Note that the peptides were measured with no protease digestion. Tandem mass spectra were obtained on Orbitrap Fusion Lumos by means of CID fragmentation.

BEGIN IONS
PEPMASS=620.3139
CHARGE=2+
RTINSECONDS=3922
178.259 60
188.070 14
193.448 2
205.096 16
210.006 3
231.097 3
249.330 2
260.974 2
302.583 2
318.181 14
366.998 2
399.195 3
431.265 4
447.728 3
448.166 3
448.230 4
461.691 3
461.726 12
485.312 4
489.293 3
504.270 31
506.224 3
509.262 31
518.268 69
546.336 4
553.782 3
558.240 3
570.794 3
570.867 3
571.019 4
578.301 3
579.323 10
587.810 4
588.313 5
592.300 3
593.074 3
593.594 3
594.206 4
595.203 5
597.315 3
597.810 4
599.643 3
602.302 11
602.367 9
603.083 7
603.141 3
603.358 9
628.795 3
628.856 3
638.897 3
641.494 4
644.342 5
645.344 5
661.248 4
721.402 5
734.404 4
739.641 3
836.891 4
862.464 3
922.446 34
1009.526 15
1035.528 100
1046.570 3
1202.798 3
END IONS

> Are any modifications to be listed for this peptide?
Affirmative: oxidation on M5.

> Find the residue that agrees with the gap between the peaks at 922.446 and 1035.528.
Measured gap 113.082 versus residue mass 113.084: a match to leucine or isoleucine (L/I).

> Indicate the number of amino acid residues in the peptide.
9 residues long.

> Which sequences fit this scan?
TEFQM[Oxidation]RLLW, probability 0.95

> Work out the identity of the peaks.
y1+ = 205.096; b2+ = 231.097; y2+ = 318.181; y3+ = 431.265; b7++ = 461.726; b4+ = 506.224; b8-H2O++ = 509.262; b8++ = 518.268; p-CH4SO++ = 588.313; y5+ = 734.404; y6+ = 862.464; b7+ = 922.446; y7+ = 1009.526; b8+ = 1035.528

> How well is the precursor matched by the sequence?
A theoretical m/z of 620.3132 puts the error at +1.2 ppm.